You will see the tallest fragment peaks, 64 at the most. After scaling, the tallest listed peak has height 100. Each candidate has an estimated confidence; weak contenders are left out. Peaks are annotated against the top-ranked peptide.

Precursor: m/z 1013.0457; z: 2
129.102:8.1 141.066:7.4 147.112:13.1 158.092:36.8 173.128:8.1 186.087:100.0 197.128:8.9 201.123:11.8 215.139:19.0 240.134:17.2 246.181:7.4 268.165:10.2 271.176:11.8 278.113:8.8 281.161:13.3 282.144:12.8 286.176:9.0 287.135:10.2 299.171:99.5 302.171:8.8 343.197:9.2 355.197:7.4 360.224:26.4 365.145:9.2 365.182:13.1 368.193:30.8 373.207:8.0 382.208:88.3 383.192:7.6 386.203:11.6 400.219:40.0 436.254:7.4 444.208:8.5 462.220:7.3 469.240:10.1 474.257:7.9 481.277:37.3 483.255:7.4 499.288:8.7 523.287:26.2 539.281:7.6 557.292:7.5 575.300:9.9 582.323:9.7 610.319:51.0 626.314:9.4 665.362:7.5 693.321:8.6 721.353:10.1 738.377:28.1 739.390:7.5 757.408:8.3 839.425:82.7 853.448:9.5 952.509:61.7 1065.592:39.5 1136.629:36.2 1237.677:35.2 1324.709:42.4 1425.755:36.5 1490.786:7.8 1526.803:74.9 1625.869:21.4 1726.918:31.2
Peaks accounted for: y1 +K (147.112); y2 +V (246.181); y3 +N (360.224); y4 +Y (523.287); y5 +S (610.319); y6 +Q (738.377); y7 +T (839.425); y8 +I (952.509); y9 +I (1065.592); y10 +A (1136.629); y11 +T (1237.677); y12 +S (1324.709); y13 +T (1425.755); y14 +T (1526.803); y15 +V (1625.869); y16 +T (1726.918); b2 +NA (186.087); b3 +I (299.171); b4 +T (400.219); b5 +V (499.288); y1-H2O (129.102); y3-NH3 (343.197); y6-NH3 (721.353); b3-H2O (281.161); b3-NH3 (282.144); b4-H2O (382.208); b4-NH3 (383.192); b5-H2O (481.277); b6-H2O (582.323); a2 (158.092); a3 (271.176); int TV-CO (173.128); int IT-H2O (197.128); int TV (201.123); int IT (215.139); int AIT-H2O (268.165); int YN (278.113); int AIT (286.176); int TVT (302.171); int SYN (365.145); int STAI (373.207)
Proposed peptide: NAITVTTSTAIITQSYNVK - 99%
PTMs: none
Elemental formula: C88H149N23O31
Calculated mass: 2024.0790 Da
Share of listed intensity explained: 84%
Cleavages seen: 17 of 18
Order not fixed by the main ion series: N1-A2

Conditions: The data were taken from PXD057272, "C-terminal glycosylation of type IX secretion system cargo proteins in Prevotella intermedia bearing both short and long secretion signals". In terms of species, the sample is from Prevotella intermedia ATCC 25611 = DSM 20706. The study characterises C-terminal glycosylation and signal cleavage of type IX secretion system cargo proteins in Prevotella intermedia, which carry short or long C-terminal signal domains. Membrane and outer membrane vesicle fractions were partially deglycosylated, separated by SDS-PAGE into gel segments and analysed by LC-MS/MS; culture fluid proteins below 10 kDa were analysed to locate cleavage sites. Sample conditions: strain: ATCC 25611; medium: brain-heart infusion and tryptic soy broth with hemin, vitamin K and cysteine; time: 24 h growth. Proteins were proteolysed with trypsin. Mass spectrometer used: Orbitrap Fusion Lumos.